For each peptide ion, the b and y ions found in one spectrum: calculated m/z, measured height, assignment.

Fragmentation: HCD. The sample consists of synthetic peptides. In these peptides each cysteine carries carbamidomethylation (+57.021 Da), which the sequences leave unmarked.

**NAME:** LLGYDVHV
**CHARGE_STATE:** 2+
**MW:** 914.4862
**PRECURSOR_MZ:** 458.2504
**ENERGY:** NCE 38
m/e|abundance|label
118.086|2|y1
227.175|8|b2
255.145|100|y2
284.197|2|b3
354.214|14|y3
469.241|5|y4
632.304|2|y5
689.325|13|y6
802.409|3|y7

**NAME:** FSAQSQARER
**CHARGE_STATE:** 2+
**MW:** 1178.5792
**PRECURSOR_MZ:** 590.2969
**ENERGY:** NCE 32
m/e|abundance|label
175.119|100|y1
235.108|48|b2
304.162|24|y2
306.145|8|b3
330.183|8|y5^2
373.699|11|y6^2
434.203|15|b4
437.728|20|y7^2
460.263|8|y3
473.247|53|y8^2
516.763|49|y9^2
521.235|8|b5
531.300|12|y4
649.294|3|b6
659.358|11|y5
746.390|27|y6
874.449|8|y7
876.432|19|b8
945.486|8|y8
1005.475|70|b9
1032.518|3|y9

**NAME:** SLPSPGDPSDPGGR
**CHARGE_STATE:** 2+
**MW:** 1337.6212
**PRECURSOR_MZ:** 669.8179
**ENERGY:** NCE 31
m/e|abundance|label
201.123|6|b2
298.176|3|b3
343.167|3|y7^2
385.208|2|b4
386.215|73|y4
400.680|2|y8^2
477.717|100|y10^2
501.242|1|y5
521.233|13|y11^2
569.760|45|y12^2
588.274|2|y6
626.302|1|y13^2
685.326|63|y7
800.353|5|y8
857.375|8|y9
954.428|37|y10
1041.460|8|y11
1138.512|14|y12

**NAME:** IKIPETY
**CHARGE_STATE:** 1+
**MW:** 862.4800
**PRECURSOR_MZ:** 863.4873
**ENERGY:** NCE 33
m/e|abundance|label
182.081|9|y1
242.186|22|b2
283.129|29|y2
355.270|23|b3
412.171|4|y3
509.224|100|y4
622.308|17|y5
682.413|2|b6
750.403|2|y6

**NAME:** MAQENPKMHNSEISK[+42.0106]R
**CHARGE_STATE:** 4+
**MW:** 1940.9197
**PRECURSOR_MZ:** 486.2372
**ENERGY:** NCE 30
m/e|abundance|label
175.119|17|y1
203.085|22|b2
273.174|5|y4^2
345.224|8|y2
432.257|78|y3
506.762|21|y8^2
545.341|74|y4
572.282|10|y9^2
604.300|100|y15^3
636.330|9|y10^2
674.383|50|y5
684.856|83|y11^2
741.878|29|y12^2
761.415|50|y6
806.399|52|y13^2
875.458|36|y7
1012.517|8|y8
1143.557|8|y9

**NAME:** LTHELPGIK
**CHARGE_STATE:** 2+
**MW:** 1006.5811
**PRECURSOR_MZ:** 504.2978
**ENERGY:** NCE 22
m/e|abundance|label
147.113|6|y1
215.139|6|b2
352.198|5|b3
397.232|100|y7^2
414.271|6|y4
431.245|1|b8^2
447.756|25|y8^2
481.241|4|b4
527.355|6|y5
594.325|4|b5
656.398|8|y6
793.457|7|y7
861.483|3|b8

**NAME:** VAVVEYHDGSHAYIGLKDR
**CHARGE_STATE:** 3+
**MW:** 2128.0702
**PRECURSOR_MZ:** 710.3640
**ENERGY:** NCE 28
m/e|abundance|label
171.113|60|b2
175.119|29|y1
270.181|57|b3
369.250|11|b4
536.799|6|y9^2
588.346|31|y5
597.781|20|b11^2
608.825|20|y11^2
633.299|31|b12^2
666.339|17|y12^2
701.430|20|y6
714.831|17|b13^2
734.868|46|y13^2
816.400|69|y14^2
864.494|26|y7
880.921|100|y15^2
913.441|3|b8
930.455|97|y16^2
935.531|20|y8
977.987|3|b18^2
979.990|69|y17^2
1015.508|14|y18^2

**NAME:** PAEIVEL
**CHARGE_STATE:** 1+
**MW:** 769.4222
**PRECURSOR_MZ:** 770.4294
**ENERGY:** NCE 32
m/e|abundance|label
169.097|19|b2
261.145|2|y2
298.140|100|b3
360.213|1|y3
411.224|66|b4
510.292|17|b5
639.335|7|b6

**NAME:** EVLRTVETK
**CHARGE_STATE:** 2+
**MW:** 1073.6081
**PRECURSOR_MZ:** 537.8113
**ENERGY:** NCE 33
m/e|abundance|label
147.113|35|y1
229.118|8|b2
248.160|63|y2
377.203|4|y3
423.756|3|y7^2
473.290|6|y8^2
476.271|1|y4
498.303|6|b4
577.319|4|y5
599.351|10|b5
698.420|18|b6
733.420|5|y6
827.462|100|b7
846.504|18|y7
928.510|23|b8